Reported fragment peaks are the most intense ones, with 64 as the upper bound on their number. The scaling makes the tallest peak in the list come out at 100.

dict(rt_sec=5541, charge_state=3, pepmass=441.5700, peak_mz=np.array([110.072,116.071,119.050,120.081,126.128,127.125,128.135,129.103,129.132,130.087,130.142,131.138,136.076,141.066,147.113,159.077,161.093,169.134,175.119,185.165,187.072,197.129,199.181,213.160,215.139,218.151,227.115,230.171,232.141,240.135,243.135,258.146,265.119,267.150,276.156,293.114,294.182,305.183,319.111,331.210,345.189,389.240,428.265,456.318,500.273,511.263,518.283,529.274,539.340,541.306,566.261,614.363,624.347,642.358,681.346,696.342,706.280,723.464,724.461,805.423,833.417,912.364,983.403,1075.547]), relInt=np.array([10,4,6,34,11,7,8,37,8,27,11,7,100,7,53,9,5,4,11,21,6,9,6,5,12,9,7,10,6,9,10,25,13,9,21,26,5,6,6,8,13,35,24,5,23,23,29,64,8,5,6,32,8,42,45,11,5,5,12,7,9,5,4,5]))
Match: TSRPSIYELEK
Posterior probability: 0.99
Mods: none
Monoisotopic mass: 1321.6878 Da
Bonds covered: 7 of 10
Protein match: Mitogen-activated protein kinase kinase kinase 21 (MAP3K21, Q5TCX8)
Location: 1022-1032
Species: Homo sapiens
Measured neutral mass: 1321.688 Da
Order not shown by the fragments: T1-R3, P4-S5
Fragment annotation: y1-H2O 129.10; y1-NH3 130.09; imm(Y) 136.08; y1 147.11; a2 161.09; internal-EL-CO 215.14; internal-EL 243.14; y2-H2O 258.15; internal-YE-CO 265.12; y2 276.16; internal-YE 293.11; b3 345.19; y3 389.24; y4-H2O 500.27; b5-H2O 511.26; y4 518.28; b5 529.27; a6 614.36; b6-H2O 624.35; b6 642.36; y5 681.35; b7 805.42

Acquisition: The sample was obtained from Homo sapiens. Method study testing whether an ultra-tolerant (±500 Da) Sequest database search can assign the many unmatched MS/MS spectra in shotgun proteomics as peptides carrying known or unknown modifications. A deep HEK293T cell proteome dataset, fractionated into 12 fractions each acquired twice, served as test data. Digested with trypsin. Fragmentation method: HCD.